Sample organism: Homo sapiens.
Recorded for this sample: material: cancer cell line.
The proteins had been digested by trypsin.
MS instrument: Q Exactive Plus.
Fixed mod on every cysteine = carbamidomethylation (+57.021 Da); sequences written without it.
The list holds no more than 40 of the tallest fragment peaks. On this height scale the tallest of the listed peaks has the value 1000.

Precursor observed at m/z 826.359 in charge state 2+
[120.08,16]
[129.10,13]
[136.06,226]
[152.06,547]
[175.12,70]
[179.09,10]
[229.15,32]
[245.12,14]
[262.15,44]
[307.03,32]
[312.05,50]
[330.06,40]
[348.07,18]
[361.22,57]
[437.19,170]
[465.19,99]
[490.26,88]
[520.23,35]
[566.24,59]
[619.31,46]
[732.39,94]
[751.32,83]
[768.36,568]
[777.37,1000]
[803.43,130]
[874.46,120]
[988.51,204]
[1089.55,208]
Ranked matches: {"[Gln->pyro-Glu]-QFS[Phospho]HTNAALEEVSR": "99%"}
Elemental formula: C67H103N20O27P | Monoisotopic mass: 1650.7039 Da | Explained intensity: 57% | Bonds covered: 10 of 13 | From protein: Reticulon-3 (RTN3, O95197) | Location: 314-327 | Protein's organism: Homo sapiens | Neutral mass: 1650.703 Da
Peak annotations:
120.08,imm(F)
175.12,y1
245.12,y2-NH3
262.15,y2
361.22,y3
465.19,b4-H3PO4
490.26,y4
566.24,b5-H3PO4
619.31,y5
732.39,y6
751.32,b7-H3PO4
777.37,p-H3PO4++
803.43,y7
874.46,y8
988.51,y9
1089.55,y10